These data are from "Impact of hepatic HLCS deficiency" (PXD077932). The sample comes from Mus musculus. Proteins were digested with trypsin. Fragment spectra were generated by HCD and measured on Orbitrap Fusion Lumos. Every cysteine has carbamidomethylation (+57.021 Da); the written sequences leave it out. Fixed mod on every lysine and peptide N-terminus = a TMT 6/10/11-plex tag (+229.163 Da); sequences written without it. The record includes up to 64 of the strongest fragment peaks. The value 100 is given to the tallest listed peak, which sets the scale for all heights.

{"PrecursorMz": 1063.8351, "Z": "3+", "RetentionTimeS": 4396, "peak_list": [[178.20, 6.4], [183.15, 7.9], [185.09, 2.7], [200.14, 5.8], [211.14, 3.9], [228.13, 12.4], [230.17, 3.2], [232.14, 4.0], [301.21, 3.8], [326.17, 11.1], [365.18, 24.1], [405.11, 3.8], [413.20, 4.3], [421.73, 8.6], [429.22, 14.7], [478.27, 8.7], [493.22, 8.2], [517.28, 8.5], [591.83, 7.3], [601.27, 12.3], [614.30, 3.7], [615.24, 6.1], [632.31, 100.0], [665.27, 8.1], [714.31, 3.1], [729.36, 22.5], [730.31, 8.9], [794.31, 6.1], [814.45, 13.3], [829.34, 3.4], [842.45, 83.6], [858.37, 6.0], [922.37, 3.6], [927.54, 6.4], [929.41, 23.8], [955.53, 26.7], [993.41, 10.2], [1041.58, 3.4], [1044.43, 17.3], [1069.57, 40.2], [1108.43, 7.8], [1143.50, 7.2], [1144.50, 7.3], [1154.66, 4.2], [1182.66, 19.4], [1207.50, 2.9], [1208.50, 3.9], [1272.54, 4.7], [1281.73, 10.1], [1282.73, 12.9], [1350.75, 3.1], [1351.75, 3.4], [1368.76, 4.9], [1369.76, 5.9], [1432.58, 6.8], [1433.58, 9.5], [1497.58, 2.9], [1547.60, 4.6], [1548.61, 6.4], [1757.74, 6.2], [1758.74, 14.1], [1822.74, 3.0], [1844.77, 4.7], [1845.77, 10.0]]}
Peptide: ASEDPLLNLVSPLDCEVDAQEGDNM[+15.9949]GR
Est. probability: 99%
Bond coverage: 18 of 26
Observed mass: 3188.483 Da
Order not shown by the fragments: S2-E3, P12-E16, G22-D23, N24-M25, G26-R27
Fragment matches: 183.15 [internal PL-28], 185.09 [internal SP], 200.14 [internal LN-28], 211.14 [internal PL], 228.13 [internal LN], 230.17 [tag ion], 232.14 [y2], 301.21 [b1], 326.17 [internal DPL], 405.11 [internal DCE], 413.20 [internal SPLD], 429.22 [y4-64], 493.22 [y4], 517.28 [b3], 601.27 [y6-64], 614.30 [b4-18], 615.24 [internal PLDCE], 632.31 [b4], 665.27 [y6], 714.31 [internal PLDCEV], 729.36 [b5], 730.31 [y7-64], 794.31 [y7], 814.45 [a6], 842.45 [b6], 858.37 [y8-64], 922.37 [y8], 927.54 [a7], 929.41 [y9-64], 955.53 [b7], 993.41 [y9], 1041.58 [a8], 1044.43 [y10-64], 1069.57 [b8], 1108.43 [y10], 1143.50 [y11-64], 1144.50 [y11-64 isotope], 1154.66 [a9], 1182.66 [b9], 1207.50 [y11], 1208.50 [y11 isotope], 1272.54 [y12-64], 1281.73 [b10], 1282.73 [b10 isotope], 1350.75 [b11-18], 1351.75 [b11-18 isotope], 1368.76 [b11], 1369.76 [b11 isotope], 1432.58 [y13-64], 1433.58 [y13-64 isotope], 1547.60 [y14-64], 1548.61 [y14-64 isotope], 1757.74 [y16-64], 1844.77 [y17-64], 1845.77 [y17-64 isotope]